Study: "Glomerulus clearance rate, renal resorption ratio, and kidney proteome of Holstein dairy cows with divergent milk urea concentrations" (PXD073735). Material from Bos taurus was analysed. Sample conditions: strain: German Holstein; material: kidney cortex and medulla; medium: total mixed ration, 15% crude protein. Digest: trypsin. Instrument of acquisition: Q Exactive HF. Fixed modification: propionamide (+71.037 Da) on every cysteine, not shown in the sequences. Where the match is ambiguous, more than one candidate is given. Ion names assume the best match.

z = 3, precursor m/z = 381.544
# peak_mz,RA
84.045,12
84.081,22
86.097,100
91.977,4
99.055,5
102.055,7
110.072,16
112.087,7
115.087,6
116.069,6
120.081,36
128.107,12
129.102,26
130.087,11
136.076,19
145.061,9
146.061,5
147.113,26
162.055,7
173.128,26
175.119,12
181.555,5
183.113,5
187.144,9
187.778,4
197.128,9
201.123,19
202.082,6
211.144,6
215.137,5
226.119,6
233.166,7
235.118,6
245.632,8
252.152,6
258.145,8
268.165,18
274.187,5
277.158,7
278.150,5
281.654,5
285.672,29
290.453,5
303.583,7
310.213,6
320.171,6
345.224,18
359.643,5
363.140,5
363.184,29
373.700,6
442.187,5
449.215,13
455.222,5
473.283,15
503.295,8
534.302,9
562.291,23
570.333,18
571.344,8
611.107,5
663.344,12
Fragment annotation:
  175.119 y1 +R
  274.187 y2 +V
  345.224 y3 +A
  473.283 y4 +Q
  570.333 y5 +P
  285.672 y5^2+
  145.061 b2 +GS
  258.145 b3 +L
  277.158 y5-NH3^2+
  84.045 imm. Q-NH3
  86.097 imm. L/I
  112.087 imm. R-NH3
Leading candidate: GSLDSLPQAVR - 0.99
Modifications: none
Molecular formula: C48H83N15O17
Theoretical neutral mass: 1141.6091 Da
Matched intensity: 32%
Backbone bonds with an ion: 7 of 10
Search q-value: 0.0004
Protein match: Phosphoenolpyruvate carboxykinase, cytosolic [GTP] (PCK1, Q8HYZ4)
Position in protein: 18-28
Observed mass: 1141.610 Da
Residues whose order the peaks leave open: G1-S2, D4-L6